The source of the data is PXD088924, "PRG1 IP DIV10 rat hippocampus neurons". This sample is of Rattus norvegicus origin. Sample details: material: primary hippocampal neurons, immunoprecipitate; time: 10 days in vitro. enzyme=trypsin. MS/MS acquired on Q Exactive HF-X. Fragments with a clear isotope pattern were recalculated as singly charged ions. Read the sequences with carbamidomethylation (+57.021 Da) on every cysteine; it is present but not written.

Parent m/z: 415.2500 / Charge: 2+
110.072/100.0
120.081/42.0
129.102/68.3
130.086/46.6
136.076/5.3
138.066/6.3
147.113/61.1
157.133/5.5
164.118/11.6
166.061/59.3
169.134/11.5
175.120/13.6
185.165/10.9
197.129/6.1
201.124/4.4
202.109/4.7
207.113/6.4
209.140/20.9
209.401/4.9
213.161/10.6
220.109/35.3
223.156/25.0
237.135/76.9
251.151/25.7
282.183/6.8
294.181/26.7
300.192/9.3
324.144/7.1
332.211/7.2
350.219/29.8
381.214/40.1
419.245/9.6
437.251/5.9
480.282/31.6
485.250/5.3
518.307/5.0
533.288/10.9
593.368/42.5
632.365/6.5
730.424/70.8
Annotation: 110.072 is imm H | 136.076 is imm Y | 209.140 is a2 | 237.135 is b2 | 332.211 is b3-H2O | 350.219 is b3 | 381.214 is y3 | 480.282 is y4 | 593.368 is y5
Top candidate: HVIVKAY - 0.75; alternatively anything else - 0.25
Precursor neutral mass: 828.485 Da